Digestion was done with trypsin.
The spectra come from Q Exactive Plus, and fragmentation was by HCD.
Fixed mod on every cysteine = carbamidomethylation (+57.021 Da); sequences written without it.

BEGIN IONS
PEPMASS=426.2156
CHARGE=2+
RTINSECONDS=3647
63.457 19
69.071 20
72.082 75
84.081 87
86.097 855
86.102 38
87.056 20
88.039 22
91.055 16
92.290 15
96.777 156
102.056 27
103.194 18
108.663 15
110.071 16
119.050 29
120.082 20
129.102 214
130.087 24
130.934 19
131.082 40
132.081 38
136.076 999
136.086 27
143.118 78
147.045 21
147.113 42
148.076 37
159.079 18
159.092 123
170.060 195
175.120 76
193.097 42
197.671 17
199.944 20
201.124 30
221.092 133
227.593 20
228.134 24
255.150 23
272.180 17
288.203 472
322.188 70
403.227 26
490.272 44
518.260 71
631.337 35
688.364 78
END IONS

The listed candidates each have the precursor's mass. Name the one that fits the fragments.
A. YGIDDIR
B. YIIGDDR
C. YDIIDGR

A (YGIDDIR). Looking at matched b and y ions, we get 7 for A, 2 for B and 2 for C.

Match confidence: 99%
Assigned peaks: y1 175.120 | y2 288.203 | y3 403.227 | y4 518.260 | y5 631.337 | y6 688.364 | b2 221.092 | a2 193.097 | L/I immonium 86.097 | D immonium 88.039 | Y immonium 136.076